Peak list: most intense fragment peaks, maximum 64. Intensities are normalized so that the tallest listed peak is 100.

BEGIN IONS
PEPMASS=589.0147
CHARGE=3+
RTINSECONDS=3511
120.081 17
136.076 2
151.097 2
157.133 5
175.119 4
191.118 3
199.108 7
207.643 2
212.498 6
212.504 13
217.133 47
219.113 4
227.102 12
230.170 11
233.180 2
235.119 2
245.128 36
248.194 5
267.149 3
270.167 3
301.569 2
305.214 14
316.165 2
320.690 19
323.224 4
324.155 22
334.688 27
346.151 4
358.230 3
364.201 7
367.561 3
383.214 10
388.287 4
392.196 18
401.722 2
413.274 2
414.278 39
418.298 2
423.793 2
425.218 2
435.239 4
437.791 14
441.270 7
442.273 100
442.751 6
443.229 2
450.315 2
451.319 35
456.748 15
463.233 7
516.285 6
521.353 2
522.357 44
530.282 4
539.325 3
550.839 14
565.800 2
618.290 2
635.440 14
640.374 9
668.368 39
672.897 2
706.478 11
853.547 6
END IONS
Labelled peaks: 120.081 Imm-F, 191.118 int FA-CO, 199.108 int PE-CO, 217.133 int PF-CO, 219.113 int FA, 227.102 int PE, 245.128 int PF, 270.167 b2^2+, 305.214 cleaved tag, 324.155 int PEP, 334.688 b3^2+, 383.214 b4^2+, 392.196 int PFF, 414.278 a1, 442.273 b1, 451.319 y1, 456.748 b5^2+, 463.233 int PFFA, 522.357 y2, 530.282 b6^2+, 539.325 b2, 565.800 b7^2+, 618.290 int PEPFF, 635.440 y3, 640.374 a3, 668.368 b3, 706.478 y4, 853.547 y5
Potential peptides:
- [+304.2071]-HPEPFFALAK[+304.2071] - secure, 99%
PTMs: a TMTpro tag on the N-terminus and a TMTpro tag on K10
Formula: C73[13C]14H131N15[15N]4O19
Calculated mass: 1764.0220 Da
Error: +0.2 ppm
Cleavages seen: 9 of 9
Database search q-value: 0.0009
Protein's organism: Rattus norvegicus
Observed mass: 1764.022 Da
Order not fixed by the main ion series: none

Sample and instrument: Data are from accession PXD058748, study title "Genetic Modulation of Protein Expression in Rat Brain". This sample is of Rattus norvegicus origin. Experimental condition: material: whole brain. The sample was digested using trypsin. Fragmentation: HCD; instrument: Orbitrap Fusion.